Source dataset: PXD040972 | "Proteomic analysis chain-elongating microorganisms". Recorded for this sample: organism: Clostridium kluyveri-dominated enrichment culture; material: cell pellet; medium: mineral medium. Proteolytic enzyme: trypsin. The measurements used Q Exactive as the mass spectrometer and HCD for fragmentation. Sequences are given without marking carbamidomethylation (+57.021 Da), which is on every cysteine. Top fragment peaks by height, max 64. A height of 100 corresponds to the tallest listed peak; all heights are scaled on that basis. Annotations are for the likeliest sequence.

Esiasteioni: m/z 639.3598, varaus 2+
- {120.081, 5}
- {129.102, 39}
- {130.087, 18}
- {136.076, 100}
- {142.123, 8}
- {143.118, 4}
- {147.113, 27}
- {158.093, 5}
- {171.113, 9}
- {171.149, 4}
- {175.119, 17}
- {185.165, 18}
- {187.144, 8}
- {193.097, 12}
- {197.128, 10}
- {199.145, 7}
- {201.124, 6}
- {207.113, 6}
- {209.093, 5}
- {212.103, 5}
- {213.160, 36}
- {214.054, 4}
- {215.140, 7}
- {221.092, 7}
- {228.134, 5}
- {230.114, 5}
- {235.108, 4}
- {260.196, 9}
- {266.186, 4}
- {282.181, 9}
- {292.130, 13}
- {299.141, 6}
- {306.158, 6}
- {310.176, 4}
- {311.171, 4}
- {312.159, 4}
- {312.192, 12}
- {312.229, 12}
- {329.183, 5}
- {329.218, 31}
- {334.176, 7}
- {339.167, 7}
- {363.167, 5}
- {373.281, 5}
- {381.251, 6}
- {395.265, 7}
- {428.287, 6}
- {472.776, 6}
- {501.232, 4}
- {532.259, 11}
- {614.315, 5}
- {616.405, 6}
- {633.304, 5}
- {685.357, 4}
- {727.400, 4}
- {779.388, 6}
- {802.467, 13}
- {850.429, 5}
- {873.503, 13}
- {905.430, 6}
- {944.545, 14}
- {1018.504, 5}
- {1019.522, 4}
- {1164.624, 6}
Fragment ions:
| m/z | ion |
|---|---|
| 129.102 | y1-H2O |
| 130.087 | y1-NH3 |
| 136.076 | immonium Y |
| 143.118 | a2 |
| 147.113 | y1 |
| 171.113 | b2 |
| 260.196 | y2 |
| 292.130 | int(GYA) |
| 334.176 | b3 |
| 363.167 | int(GYAA) |
| 373.281 | y3 |
| 472.776 | y9++ |
| 616.405 | y5 |
| 802.467 | y7 |
| 873.503 | y8 |
| 905.430 | b9 |
| 944.545 | y9 |
| 1164.624 | y11 |
Call: IGYAAADKDIIK
Certainty: confident, 99%
Close rivals: nothing close
Share of listed intensity explained: 46%; Backbone bonds with an ion: 9 of 11; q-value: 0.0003; Measured neutral mass: 1276.705 Da; Stretches of unproven order: A6-D7, K8-D9